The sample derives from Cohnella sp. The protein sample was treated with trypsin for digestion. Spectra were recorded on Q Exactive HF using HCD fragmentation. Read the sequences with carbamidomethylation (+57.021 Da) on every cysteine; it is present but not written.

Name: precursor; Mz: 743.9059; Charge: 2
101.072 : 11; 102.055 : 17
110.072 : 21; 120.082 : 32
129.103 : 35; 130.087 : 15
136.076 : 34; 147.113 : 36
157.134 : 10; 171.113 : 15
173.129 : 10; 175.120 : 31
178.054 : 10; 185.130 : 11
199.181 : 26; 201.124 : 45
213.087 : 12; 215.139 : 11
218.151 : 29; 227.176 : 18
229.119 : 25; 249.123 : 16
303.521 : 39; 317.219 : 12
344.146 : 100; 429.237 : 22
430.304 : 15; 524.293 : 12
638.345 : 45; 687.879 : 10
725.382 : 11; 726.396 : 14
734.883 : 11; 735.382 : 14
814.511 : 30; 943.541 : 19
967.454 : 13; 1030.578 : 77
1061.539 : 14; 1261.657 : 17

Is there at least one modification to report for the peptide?
No, none.

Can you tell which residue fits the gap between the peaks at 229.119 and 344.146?
The peaks are 115.027 apart, matching aspartate (D) with residue mass 115.027.

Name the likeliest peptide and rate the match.
1) LDDISEDGVLLVAK: 0.99

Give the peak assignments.
y1 147.113; y2 218.151; y3 317.219; y4 430.304; y8 814.511; y9 943.541; y10 1030.578; b2 229.119; b3 344.146; y1-18 129.103; y1-17 130.087; a2 201.124; int VA 171.113; int LL-28 199.181; int LL 227.176; immonium E 102.055

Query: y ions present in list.
y1, y2, y3, y4, y8, y9 and y10.

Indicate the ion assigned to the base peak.
For m/z 344.146, the assignment is b3: the first 3 residues (LDD), charge 1+.